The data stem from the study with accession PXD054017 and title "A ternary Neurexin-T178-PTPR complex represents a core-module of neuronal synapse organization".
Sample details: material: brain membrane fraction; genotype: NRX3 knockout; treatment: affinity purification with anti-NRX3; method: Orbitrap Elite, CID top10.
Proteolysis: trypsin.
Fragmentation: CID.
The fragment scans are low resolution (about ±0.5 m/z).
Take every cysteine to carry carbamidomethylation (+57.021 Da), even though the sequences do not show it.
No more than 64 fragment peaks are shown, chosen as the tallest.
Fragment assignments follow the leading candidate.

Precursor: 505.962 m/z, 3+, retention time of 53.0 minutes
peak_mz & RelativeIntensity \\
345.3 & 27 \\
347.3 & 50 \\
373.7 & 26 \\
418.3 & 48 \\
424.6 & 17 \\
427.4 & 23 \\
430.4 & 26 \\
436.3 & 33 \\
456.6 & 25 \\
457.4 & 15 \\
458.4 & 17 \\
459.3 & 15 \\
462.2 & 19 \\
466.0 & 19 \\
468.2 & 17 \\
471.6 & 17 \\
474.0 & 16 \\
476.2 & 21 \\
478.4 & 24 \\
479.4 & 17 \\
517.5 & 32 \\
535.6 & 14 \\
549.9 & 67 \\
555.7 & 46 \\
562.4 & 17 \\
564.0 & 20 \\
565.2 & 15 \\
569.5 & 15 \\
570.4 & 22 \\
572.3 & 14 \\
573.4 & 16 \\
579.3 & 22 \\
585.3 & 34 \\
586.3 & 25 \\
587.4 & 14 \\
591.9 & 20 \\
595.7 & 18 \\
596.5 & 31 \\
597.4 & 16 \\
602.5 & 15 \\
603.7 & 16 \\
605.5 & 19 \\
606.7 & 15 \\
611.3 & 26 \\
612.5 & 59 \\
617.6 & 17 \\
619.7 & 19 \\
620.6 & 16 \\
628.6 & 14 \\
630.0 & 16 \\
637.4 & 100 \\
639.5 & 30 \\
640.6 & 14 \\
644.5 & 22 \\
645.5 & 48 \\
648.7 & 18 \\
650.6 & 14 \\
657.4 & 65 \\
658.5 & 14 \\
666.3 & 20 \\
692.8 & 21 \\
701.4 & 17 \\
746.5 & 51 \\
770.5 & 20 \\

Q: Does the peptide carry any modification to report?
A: Nope.

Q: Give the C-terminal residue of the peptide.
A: K (lysine).

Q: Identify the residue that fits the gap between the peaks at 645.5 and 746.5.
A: The residue matching the gap of 101.0 is threonine (T), residue mass 101.0.

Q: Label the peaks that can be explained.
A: y3 +SIK 347.3, y4 +A 418.3, y5 +V 517.5, y6 +Q 645.5, y7 +T 746.5, y8++ +I 430.4, y9++ +S 474.0, b6 570.4, b7 +S 657.4, b8 +I 770.5, b9++ +T 436.3, b11++ +QV 549.9, b12++ +A 585.3, b7 isotope 658.5

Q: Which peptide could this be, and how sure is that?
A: LAGSQLSITQVASIK
Certainty: 0.99

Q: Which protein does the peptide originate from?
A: RAS protein activator like 2 (Rasal2, E9PW37, Mus musculus), residues 880 to 894; it is shared, with other genes numbering 2.

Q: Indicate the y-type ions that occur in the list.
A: y3, y4, y5, y6, y7, y8 and y9.